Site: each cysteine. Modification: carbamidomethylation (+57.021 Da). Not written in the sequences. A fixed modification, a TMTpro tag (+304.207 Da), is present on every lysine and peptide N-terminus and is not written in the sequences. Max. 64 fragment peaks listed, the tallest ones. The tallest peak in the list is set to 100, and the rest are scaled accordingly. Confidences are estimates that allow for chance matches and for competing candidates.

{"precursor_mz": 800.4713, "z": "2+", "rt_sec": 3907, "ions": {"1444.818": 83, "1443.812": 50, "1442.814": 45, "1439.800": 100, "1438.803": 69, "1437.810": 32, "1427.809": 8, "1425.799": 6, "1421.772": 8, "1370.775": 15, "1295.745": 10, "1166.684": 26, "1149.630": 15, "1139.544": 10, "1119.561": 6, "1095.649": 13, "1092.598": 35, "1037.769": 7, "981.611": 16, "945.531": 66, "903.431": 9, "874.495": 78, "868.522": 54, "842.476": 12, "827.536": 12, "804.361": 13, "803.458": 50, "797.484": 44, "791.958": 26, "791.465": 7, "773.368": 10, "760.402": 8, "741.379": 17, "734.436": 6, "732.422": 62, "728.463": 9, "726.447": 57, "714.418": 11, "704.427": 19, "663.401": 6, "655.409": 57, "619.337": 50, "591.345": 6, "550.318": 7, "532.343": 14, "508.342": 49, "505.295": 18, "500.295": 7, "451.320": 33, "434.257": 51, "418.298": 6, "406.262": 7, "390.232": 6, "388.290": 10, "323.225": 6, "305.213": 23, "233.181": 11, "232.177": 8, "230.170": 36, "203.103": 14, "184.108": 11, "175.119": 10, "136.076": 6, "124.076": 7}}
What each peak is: {"y1": 451.320, "y2": 508.342, "y3": 655.409, "y4": 726.447, "y5": 797.484, "y6": 868.522, "y7": 981.611, "y8": 1095.649, "y9": 1166.684, "b1": 434.257, "b2": 505.295, "b3": 619.337, "b4": 732.422, "b5": 803.458, "b6": 874.495, "b7": 945.531, "b8": 1092.598, "b9": 1149.630, "b4-H2O": 714.418, "a1": 406.262, "a3": 591.345, "a4": 704.427, "prec-H2O++": 791.465, "prec-NH3++": 791.958, "whole tag": 305.213}
Plausible peptides:
#1 EANLAAAFGK [near certain, 99%]
Calculated monoisotopic mass: 1598.9277 Da | Error: +0.2 ppm | Intensity explained: 55% | Bond coverage: 9 of 9 | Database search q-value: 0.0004 | Protein match: Dihydrolipoyl dehydrogenase, mitochondrial (Dld, O08749) | Measured neutral mass: 1598.928 Da | Stretches of unproven order: none

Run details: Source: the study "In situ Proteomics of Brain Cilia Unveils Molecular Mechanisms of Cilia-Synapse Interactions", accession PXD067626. Organism(s): Mus musculus. Conditions of this sample: extract: streptavidin-enriched biotinylated proteins; fraction: fraction 8. The digestion used trypsin. Ion dissociation was performed by HCD.